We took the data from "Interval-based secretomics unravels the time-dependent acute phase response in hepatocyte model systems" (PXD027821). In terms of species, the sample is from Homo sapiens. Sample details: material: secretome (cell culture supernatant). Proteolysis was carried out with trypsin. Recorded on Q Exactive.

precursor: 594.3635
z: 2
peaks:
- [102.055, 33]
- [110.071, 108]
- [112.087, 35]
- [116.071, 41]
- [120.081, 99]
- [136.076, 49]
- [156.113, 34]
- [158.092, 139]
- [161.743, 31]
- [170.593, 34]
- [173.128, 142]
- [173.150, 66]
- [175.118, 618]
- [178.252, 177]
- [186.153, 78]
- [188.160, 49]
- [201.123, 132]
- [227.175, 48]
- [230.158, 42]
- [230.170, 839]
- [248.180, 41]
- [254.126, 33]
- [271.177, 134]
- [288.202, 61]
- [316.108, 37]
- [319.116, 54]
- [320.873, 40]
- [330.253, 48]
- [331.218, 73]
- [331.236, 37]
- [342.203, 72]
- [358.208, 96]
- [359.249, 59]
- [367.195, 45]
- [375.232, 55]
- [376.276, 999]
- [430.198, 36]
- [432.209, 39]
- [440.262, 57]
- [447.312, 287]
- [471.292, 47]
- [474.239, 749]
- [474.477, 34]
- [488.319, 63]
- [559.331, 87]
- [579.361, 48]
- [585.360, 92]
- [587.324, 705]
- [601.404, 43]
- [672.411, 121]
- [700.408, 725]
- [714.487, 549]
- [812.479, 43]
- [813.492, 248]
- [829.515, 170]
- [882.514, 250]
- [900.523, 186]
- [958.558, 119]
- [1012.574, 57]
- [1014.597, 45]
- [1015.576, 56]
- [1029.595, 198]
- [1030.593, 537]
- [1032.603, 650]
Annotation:
m/z 175.118: y1
m/z 288.202: y2
m/z 375.232: y3
m/z 488.319: y4
m/z 601.404: y5
m/z 714.487: y6
m/z 829.515: y7
m/z 474.239: b2
m/z 587.324: b3
m/z 700.408: b4
m/z 813.492: b5
m/z 900.523: b6
m/z 158.092: y1-NH3
m/z 271.177: y2-NH3
m/z 358.208: y3-NH3
m/z 471.292: y4-NH3
m/z 812.479: y7-NH3
m/z 882.514: b6-H2O
m/z 331.218: a1
m/z 559.331: a3
m/z 672.411: a4
m/z 585.360: prec-H2O^2
m/z 173.128: internal LS-CO
m/z 201.123: internal LS
m/z 227.175: internal LI
m/z 342.203: internal DLI
m/z 102.055: E immonium
m/z 112.087: R-NH3 immonium
m/z 230.170: cleaved tag
Proposed peptide: [+229.1629]-EDLILSLR
Probability correct: 99%
Chemical formula: C50[13C]4H95N12[15N]O16 | Calculated mass: 1186.7124 Da | Precursor mass error: +0.0 ppm | Explained intensity: 60% | Backbone bonds with an ion: 7 of 7 | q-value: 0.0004 | Taxon: Homo sapiens | Observed mass: 1186.712 Da | Order taken from the database: none